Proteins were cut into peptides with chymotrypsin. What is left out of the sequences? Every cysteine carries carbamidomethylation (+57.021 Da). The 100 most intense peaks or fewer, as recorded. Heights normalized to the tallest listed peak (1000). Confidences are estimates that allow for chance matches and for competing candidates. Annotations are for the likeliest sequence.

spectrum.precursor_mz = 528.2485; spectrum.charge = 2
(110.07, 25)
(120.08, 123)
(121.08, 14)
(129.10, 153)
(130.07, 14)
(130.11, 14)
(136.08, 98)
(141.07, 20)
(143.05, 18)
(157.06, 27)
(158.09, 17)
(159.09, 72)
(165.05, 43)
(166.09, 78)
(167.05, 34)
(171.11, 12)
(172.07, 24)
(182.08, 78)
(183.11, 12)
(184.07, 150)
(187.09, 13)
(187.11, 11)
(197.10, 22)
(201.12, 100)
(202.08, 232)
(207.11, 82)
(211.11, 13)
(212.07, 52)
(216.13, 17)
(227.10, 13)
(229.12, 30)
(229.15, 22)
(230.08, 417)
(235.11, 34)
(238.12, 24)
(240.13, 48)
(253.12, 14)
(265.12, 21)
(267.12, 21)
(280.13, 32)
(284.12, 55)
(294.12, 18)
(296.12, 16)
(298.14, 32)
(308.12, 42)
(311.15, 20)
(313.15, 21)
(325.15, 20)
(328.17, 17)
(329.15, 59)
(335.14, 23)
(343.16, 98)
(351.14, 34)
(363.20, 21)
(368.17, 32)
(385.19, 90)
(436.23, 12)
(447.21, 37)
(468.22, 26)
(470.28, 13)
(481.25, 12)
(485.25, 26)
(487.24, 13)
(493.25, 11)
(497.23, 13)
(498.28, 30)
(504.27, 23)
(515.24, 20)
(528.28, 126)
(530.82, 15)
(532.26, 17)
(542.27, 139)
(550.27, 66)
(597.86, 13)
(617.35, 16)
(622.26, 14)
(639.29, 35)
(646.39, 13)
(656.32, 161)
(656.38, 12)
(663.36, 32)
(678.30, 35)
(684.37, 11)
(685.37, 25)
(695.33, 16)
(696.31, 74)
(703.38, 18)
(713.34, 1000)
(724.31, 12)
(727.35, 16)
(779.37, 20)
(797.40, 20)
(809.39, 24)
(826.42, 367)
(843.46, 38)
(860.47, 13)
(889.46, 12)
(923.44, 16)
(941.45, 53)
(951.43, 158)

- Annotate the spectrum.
  713.34: y6, 230.08: b2, 826.42: y7, 202.08: a2, 656.32: y5, 542.27: y4, 120.08: imm. F, 201.12: internal DL-CO, 136.08: imm. Y, 343.16: b3, 385.19: internal GNGR, 182.08: y1, 696.31: y6-NH3, 329.15: y2, 941.45: y8, 212.07: b2-H2O, 639.29: y5-NH3, 229.12: internal DL, 468.22: y3-NH3, 485.25: y3, 809.39: y7-NH3, 172.07: internal GN, 325.15: b3-H2O, 328.17: internal NGR, 923.44: y8-H2O, 727.35: b7, 121.08: imm. F 13C, 171.11: internal LG

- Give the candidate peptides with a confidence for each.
  1. NDLGNGRFY | 0.99

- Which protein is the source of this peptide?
  F-actin-capping protein subunit alpha (cap-1, P34685), residues 76 to 84.

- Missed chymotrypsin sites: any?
  Yes, 2; the enzyme did not cut after L3 and F8.

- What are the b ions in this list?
  b2, b3 and b7.

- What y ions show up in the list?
  y1, y2, y3, y4, y5, y6, y7 and y8.